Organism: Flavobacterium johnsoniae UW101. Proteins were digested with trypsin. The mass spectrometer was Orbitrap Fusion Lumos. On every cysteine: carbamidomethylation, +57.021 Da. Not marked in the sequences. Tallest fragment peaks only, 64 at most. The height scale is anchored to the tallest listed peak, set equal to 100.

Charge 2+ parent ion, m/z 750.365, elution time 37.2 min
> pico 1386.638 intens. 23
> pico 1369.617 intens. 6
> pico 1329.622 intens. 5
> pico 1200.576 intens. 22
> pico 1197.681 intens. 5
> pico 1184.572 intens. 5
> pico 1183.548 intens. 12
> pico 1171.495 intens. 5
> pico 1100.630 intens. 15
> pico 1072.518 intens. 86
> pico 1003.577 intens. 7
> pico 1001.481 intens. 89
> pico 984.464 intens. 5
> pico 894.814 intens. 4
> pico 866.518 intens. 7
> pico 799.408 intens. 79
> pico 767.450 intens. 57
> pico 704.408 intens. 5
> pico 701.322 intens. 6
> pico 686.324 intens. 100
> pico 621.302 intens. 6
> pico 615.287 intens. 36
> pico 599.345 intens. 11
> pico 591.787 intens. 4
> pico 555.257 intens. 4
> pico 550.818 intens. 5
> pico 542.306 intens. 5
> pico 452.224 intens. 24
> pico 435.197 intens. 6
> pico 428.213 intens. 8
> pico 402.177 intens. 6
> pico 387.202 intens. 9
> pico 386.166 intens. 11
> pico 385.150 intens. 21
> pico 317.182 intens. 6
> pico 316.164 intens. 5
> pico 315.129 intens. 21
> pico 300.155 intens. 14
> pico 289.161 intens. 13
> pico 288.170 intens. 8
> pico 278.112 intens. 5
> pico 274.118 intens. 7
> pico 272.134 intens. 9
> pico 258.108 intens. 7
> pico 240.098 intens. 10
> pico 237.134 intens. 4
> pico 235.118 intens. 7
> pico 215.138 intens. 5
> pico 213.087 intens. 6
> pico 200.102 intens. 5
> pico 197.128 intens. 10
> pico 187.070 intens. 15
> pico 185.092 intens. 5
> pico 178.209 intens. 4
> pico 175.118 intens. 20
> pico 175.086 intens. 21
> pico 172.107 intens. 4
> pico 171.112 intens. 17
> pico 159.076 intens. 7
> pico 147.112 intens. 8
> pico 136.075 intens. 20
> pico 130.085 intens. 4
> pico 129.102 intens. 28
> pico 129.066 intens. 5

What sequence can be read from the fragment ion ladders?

Charge 2+ and m/z 750.365 put the neutral mass of the precursor at 1498.715 Da.

We read the y series from the C-terminus, starting from water plus a proton (19.018):
y1 175.118: +156.100 = R
y2 289.161: +114.043 = N
y3 452.224: +163.063 = Y
y4 615.287: +163.063 = Y
y5 686.324: +71.037 = A
y6 799.408: +113.084 = L/I
y 1001.481: +202.073 = a gap (could be A + M, or D + S, in either order)
y 1072.518: +71.037 = A
y 1200.576: +128.058 = Q
y 1329.622: +129.046 = E
y 1386.638: +57.016 = G
Whole peptide (MH+) minus the last y ion: 113.08 = L/I

In the b series, reading runs from the N-terminus and begins at a proton (1.007):
b2 171.112: +170.105 = a gap (could be A + V, or G + L/I, in either order)
b3 300.155: +129.043 = E
b4 428.213: +128.058 = Q
b6 701.322: +273.109 = a gap (could be C(+57.02) + L/I, or S + W, in either order)

Sequence with mass gaps: LGEQA[202.073 Da]LAYYNR. Each L may be isoleucine.

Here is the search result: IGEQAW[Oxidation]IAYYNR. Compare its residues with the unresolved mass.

202.073 Da is W[Oxidation], whose residues add up to 202.074.
Peptide mass: 1498.720 Da (calculated).

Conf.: 90%
Interpreted peaks: Y immonium at 136.08 | int(GE-28) at 159.08 | b2 at 171.11 | int(QA-28) at 172.11 | y1 at 175.12 | int(GE) at 187.07 | int(QA) at 200.10 | int(EQ-18) at 240.10 | int(EQ) at 258.11 | y2-17 at 272.13 | int(AW[Oxidation]) at 274.12 | int(YN) at 278.11 | int(W[Oxidation]I-28) at 288.17 | y2 at 289.16 | b3 at 300.16 | int(GEQ) at 315.13 | int(W[Oxidation]I) at 316.16 | int(GEQA) at 386.17 | int(AW[Oxidation]I) at 387.20 | int(QAW[Oxidation]) at 402.18 | b4 at 428.21 | y3-17 at 435.20 | y3 at 452.22 | y4 at 615.29 | y5 at 686.32 | b6 at 701.32 | y6 at 799.41 | y7 at 1001.48 | y8 at 1072.52 | y9-17 at 1183.55 | y9 at 1200.58 | y10 at 1329.62 | y11-17 at 1369.62 | y11 at 1386.64